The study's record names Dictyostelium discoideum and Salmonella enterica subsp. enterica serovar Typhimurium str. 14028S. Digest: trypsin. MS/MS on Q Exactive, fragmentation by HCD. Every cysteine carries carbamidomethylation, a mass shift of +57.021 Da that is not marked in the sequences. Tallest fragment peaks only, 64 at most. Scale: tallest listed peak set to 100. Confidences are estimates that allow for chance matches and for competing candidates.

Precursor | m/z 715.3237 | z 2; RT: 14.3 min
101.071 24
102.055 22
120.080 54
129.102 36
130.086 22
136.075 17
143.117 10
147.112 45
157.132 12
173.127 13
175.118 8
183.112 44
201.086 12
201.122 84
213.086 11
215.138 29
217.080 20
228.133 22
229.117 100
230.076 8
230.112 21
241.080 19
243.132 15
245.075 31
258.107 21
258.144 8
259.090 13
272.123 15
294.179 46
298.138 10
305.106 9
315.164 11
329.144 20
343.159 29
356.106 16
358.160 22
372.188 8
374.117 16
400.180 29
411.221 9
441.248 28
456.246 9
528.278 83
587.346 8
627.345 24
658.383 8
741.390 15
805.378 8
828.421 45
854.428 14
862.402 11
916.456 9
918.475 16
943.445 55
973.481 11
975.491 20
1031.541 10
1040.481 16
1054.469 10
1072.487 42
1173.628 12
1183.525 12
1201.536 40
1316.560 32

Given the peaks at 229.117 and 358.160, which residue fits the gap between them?
The residue matching the gap of 129.043 is glutamate (E), residue mass 129.043.

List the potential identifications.
LDEEDSNVSFFK
Estimated confidence: probable

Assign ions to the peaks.
mz,ion
147.112,y1
294.179,y2
441.248,y3
528.278,y4
627.345,y5
741.390,y6
828.421,y7
943.445,y8
1072.487,y9
1201.536,y10
1316.560,y11
229.117,b2
358.160,b3
129.102,y1-H2O
130.086,y1-NH3
1054.469,y9-H2O
1183.525,y10-H2O
201.122,a2
217.080,int. DE-CO
241.080,int. EE-H2O
245.075,int. DE
259.090,int. EE
356.106,int. DEE-H2O
374.117,int. DEE
102.055,imm E
120.080,imm F